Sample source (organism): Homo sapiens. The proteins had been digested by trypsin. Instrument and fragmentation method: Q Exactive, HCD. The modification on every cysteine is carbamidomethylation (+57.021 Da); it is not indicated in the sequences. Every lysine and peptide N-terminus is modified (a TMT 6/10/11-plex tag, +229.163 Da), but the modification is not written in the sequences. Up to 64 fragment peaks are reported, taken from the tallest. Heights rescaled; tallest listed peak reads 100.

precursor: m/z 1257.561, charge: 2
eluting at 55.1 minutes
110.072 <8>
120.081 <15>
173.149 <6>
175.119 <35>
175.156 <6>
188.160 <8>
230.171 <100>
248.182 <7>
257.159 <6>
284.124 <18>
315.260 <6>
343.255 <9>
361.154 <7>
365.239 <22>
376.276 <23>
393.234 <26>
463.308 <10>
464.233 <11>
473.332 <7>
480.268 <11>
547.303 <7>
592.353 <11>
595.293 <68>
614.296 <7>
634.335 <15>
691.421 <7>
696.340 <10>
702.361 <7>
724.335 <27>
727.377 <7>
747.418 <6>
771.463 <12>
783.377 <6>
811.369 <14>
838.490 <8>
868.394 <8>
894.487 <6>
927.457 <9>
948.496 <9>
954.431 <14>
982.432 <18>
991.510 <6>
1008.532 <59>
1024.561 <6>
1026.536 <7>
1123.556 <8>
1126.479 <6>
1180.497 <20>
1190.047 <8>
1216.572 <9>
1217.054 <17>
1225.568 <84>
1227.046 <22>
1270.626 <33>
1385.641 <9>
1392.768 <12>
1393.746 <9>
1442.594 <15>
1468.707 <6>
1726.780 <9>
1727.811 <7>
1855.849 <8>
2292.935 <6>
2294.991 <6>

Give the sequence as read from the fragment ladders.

A precursor at m/z 1257.561 with charge 2+ means a neutral mass of 2513.107 Da.

y-ion series, C-terminus onward, starting at 19.018 (water plus a proton):
y1 175.119: +156.101 = R
y(n) 547.303: +372.184 = residues not identified by this step
y(n) 634.335: +87.032 = S
y(n) 747.418: +113.083 = L/I
y(n) 894.487: +147.069 = F
y(n) 1008.532: +114.045 = N
y(n) 1123.556: +115.024 = D
y(n) 1270.626: +147.070 = F
y(n) 1385.641: +115.015 = D
Spacing between the final y ion and MH+: 1128.47 = residues not identified by this step

The b ions, taken from the N-terminus, build up from a proton (1.007):
b1 393.234: +392.227 = Y with the terminal +229.16
b2 480.268: +87.034 = S
b3 595.293: +115.025 = D
b4 724.335: +129.042 = E
b5 811.369: +87.034 = S
b6 868.394: +57.025 = G
b7 982.432: +114.038 = N

From b 982.432, y 1385.641 and the neutral mass: 147.05 = M(+15.99)

Reading, N- to C-terminus: YSDESGNM[+15.9949]DFDNFLS<gap 372.184>R (unresolved stretches are given as masses). L = Leu or Ile.

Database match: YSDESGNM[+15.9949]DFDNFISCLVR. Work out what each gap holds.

372.184 Da is C[+57.0215]LV, whose residues add up to 372.183.
Peptide mass: 2513.104 Da (calculated).

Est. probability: 99%
Peak labels: 120.081: immonium F; 175.119: y(1); 230.171: whole tag; 257.159: y(2)-NH3; 361.154: internal ISC; 365.239: a(1); 393.234: b(1); 480.268: b(2); 547.303: y(4); 595.293: b(3); 634.335: y(5); 696.340: a(4); 724.335: b(4); 747.418: y(6); 783.377: a(5); 811.369: b(5); 868.394: b(6); 894.487: y(7); 954.431: a(7); 982.432: b(7); 991.510: y(8)-NH3; 1008.532: y(8); 1123.556: y(9); 1180.497: b(9)-CH4SO; 1225.568: prec-CH4SO^2; 1270.626: y(10); 1385.641: y(11); 1442.594: b(11)-CH4SO; 1726.780: y(15)-CH4SO